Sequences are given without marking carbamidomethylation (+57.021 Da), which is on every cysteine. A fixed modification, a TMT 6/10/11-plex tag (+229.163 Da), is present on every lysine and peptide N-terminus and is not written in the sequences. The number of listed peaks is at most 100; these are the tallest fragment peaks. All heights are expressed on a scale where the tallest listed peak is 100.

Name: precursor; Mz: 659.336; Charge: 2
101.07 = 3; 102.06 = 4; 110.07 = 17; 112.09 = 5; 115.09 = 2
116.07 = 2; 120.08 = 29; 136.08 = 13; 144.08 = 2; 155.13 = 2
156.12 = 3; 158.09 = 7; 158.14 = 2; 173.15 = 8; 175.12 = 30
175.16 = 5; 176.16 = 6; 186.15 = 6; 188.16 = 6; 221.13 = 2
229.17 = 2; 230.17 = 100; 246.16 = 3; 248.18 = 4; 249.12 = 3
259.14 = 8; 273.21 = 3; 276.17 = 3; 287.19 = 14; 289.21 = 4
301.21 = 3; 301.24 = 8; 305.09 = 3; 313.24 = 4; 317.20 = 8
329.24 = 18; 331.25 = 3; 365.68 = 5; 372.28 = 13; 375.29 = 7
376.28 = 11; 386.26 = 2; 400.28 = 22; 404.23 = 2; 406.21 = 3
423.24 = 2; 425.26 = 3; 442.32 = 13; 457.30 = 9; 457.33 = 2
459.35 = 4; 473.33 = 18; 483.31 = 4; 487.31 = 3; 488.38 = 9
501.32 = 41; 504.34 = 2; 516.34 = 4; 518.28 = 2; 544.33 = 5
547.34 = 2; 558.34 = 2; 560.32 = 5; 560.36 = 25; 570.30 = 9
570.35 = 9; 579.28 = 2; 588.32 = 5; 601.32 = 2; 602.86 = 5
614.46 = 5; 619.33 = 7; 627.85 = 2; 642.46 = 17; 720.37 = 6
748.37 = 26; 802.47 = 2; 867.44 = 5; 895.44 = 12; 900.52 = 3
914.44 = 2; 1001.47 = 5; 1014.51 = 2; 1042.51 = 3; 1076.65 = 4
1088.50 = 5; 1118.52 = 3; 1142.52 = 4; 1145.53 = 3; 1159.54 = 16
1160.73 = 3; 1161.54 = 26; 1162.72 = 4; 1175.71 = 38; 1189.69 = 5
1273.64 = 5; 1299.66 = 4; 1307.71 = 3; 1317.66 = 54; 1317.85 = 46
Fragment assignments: 102.06 Imm-E | 112.09 Imm-R-NH3 | 120.08 Imm-F | 158.09 y1-NH3 | 175.12 y1 | 230.17 tag ion | 259.14 y2-NH3 | 276.17 y2 | 289.21 a1 | 317.20 b1 | 404.23 b2 | 406.21 y3-NH3 | 423.24 y3 | 518.28 b4 | 570.30 y4 | 601.32 b5-H2O | 619.33 b5 | 720.37 a6 | 748.37 b6 | 867.44 a7 | 895.44 b7 | 914.44 y8 | 1001.47 y9 | 1014.51 a8 | 1042.51 b8 | 1317.66 precursor
Possible identities:
#1 SSGGTEFFTR - 99%
Formula: C55[13C]4H89N14[15N]O19; Monoisotopic mass: 1316.6564 Da; Share of listed intensity explained: 37%; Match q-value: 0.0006; Taxon: Homo sapiens

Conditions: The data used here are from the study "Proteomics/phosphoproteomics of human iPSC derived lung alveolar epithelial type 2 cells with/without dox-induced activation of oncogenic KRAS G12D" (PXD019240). This sample is of Homo sapiens origin. Conditions of this sample: strain: iPSC line with NKX2-1 GFP and SFTPC tdTomato reporters; material: iPSC-derived alveolar epithelial type 2 cells; genotype: doxycycline-inducible KRAS G12D in AAVS1; extract: whole proteome; tmt mix: doxycycline vs vehicle. Protease for the digest: trypsin. Spectrometer: Q Exactive HF-X. Processing: isotope clusters collapsed and converted to charge 1; other peaks left as measured.